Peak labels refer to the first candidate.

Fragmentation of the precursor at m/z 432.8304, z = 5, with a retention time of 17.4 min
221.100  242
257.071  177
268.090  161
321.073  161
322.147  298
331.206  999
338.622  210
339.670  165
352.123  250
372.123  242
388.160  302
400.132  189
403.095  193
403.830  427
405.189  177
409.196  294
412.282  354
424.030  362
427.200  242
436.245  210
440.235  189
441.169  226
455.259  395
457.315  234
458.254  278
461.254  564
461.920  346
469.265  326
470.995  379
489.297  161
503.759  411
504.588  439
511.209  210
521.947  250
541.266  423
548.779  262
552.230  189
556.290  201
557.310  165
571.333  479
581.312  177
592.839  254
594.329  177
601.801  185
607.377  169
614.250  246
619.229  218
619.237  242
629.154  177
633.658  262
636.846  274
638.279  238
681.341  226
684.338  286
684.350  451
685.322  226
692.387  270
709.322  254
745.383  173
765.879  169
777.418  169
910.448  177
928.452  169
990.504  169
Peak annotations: 331.206 = y3 +GVR, 684.338 = y6 +SEH, 928.452 = y8 +LM, 592.839 = y10++ +KK, 910.448 = y15++, 469.265 = b4, 521.947 = b13+++
Best hit: LNLQEYQSKKLMSEHGVR (probable)
Modifications: none
Formula: C93H154N28O29S
Precursor mass error: -0.0 ppm
Matched intensity: 14%
Cleavages seen: 7 of 17
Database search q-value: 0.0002
Organism: Mus musculus

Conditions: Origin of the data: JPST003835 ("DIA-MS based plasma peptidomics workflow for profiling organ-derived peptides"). Sampled organism(s): Mus musculus. Experimental condition: material: kidney; extract: endogenous peptide extract. Note that the peptides were measured with no protease digestion. Spectra were acquired on timsTOF HT.